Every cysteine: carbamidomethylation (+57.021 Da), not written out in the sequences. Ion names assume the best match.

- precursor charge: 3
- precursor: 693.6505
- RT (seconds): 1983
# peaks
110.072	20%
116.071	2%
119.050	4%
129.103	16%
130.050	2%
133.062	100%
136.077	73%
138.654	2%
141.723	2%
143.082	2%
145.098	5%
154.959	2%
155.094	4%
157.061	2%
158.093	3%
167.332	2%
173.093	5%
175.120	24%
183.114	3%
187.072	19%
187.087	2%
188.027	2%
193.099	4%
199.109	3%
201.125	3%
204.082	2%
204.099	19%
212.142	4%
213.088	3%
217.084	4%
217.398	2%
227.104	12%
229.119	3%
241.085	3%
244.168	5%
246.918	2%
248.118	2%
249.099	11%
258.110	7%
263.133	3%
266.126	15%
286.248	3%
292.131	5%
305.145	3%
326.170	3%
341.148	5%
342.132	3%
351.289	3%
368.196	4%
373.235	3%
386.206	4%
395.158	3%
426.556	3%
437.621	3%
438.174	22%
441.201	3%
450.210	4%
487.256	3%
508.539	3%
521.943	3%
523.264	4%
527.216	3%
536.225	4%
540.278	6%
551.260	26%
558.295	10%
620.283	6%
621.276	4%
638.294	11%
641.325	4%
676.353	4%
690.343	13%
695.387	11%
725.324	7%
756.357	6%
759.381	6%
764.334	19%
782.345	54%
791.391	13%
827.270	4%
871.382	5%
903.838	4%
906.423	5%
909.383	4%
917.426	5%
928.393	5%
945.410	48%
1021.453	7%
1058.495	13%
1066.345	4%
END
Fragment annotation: {"y1": 133.06, "imm Y": 136.08, "b8": 782.35, "b9": 945.41, "b5": 551.26, "b4": 438.17, "imm H": 110.07, "y2-NH3": 187.07, "b8-H2O": 764.33, "y2": 204.10, "b2": 266.13, "y6": 690.34, "b10": 1058.50, "y7": 791.39, "b2-NH3": 249.10, "b6": 638.29, "y9": 1021.45, "b7": 725.32, "int(QE)": 258.11, "b6-H2O": 620.28, "y8": 906.42, "int(TA)": 173.09, "int(TA-CO)": 145.10, "b9-NH3": 928.39, "a5": 523.26, "int(KQE)": 386.21, "int(KQE-H2O)": 368.20, "int(DT)": 217.08, "y3": 305.15, "int(DL)": 229.12, "int(LS)": 201.13, "int(TKQE)": 487.26, "int(SSGY)": 395.16, "int(LS-H2O)": 183.11, "b2-H2O": 248.12}
Suggested sequence: HQGDLSSGYLDDTKQETAN
Estimated confidence: almost certain, 99%
Modified residues: none; Molecular formula: C85H131N25O36; Share of listed intensity explained: 70%; Protein match: TRAF-type zinc finger domain-containing protein 1 (TRAFD1, O14545); Location: 425-443; Precursor neutral mass: 2077.930 Da; Order not fixed by the main ion series: H1-Q2, G3-D4, K14-E16

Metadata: The sample derives from Homo sapiens. Fragmentation used: HCD.